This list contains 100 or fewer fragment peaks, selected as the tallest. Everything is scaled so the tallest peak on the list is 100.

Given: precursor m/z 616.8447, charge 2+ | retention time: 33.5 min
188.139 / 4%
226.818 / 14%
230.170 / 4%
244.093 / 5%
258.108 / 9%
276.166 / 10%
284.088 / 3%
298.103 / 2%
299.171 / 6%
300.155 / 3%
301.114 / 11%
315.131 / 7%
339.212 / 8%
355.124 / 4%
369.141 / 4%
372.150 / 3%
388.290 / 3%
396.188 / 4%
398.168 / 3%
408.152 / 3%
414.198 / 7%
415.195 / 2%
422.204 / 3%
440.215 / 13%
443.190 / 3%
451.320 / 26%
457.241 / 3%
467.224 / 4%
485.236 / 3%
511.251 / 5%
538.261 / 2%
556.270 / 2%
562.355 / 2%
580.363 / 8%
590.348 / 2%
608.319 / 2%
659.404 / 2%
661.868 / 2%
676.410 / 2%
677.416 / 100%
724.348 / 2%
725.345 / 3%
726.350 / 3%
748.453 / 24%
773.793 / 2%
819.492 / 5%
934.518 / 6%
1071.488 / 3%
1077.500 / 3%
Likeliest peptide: LGQDAAPEK[TMTpro]
ID confidence: very strong, 99%
Formula: C47[13C]7H90N12[15N]2O18 | Calculated monoisotopic mass: 1231.6733 Da | Intensity explained: 68% | Cleavages seen: 6 of 8 | Order not shown by the fragments: L1-Q3
Peak labels:
y1 451.320
y2 580.363
y3 677.416
y4 748.453
y5 819.492
y6 934.518
b3 299.171
b4 414.198
b5 485.236
b6 556.270
y2-H2O 562.355
y3-H2O 659.404
b4-H2O 396.188
b5-H2O 467.224
b6-H2O 538.261
a5 457.241
int(QD) 244.093
int(DAA) 258.108
int(GQD) 301.114
int(QDA) 315.131
int(GQDA) 372.150

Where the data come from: Protease: trypsin. The instrument was Orbitrap Fusion Lumos.